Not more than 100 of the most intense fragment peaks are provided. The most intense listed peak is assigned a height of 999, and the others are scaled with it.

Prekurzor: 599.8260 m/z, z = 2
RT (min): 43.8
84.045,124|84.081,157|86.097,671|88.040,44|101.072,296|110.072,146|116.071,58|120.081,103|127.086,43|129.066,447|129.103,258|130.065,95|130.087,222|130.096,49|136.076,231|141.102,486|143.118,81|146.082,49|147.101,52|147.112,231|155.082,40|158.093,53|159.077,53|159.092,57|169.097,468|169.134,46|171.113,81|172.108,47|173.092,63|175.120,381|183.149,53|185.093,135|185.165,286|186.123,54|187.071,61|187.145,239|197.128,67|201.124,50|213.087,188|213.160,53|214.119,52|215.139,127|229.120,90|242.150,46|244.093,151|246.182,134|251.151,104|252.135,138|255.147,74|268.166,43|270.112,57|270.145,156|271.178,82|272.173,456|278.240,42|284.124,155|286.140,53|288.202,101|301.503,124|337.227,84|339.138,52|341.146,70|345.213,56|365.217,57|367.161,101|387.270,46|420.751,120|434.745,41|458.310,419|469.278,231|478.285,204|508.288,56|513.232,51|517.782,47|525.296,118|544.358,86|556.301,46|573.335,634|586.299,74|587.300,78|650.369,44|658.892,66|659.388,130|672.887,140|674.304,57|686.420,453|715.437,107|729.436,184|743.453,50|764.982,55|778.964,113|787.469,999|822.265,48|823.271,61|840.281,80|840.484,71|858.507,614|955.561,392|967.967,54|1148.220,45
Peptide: GADPATIDAVLR [99%]
Chemical formula: C51H87N15O18; Monoisotopic mass: 1197.6354 Da; Matched intensity: 64%; Backbone bonds with an ion: 10 of 11; Protein match: 3-hydroxyacyl-CoA dehydrogenase (OGH68_18865, A0ABY6I9E0); Protein's organism: Streptomyces peucetius; Order not fixed by the main ion series: G1-A2
Peak assignments: 86.10 is immonium L/I, 88.04 is immonium D, 101.07 is a2, 129.07 is b2, 141.10 is int(PA-CO), 143.12 is int(AV-CO), 155.08 is int(AT-H2O), 158.09 is y1-NH3, 159.08 is int(AD-CO), 169.10 is int(PA), 171.11 is int(AV), 173.09 is int(AT), 175.12 is y1, 185.09 is int(DP-CO), 185.17 is int(VL-CO), 187.07 is int(AD), 187.15 is int(TI-CO), 197.13 is int(TI-H2O), 201.12 is int(ID-CO), 213.09 is int(DP), 213.16 is int(VL), 215.14 is int(TI), 229.12 is int(ID), 244.09 is b3, 252.14 is int(PAT-H2O), 270.15 is int(PAT), 271.18 is y2-NH3, 284.12 is int(ADP), 286.14 is int(DAV), 288.20 is y2, 341.15 is b4, 387.27 is y3, 420.75 is y8-H2O(2+), 458.31 is y4, 469.28 is y9-H2O(2+), 478.29 is y9(2+), 513.23 is b6, 573.34 is y5, 686.42 is y6, 787.47 is y7, 858.51 is y8, 955.56 is y9

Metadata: Sample species: Streptomyces peucetius subsp. caesius. The digesting enzyme was trypsin. Acquisition: HCD on Q Exactive HF.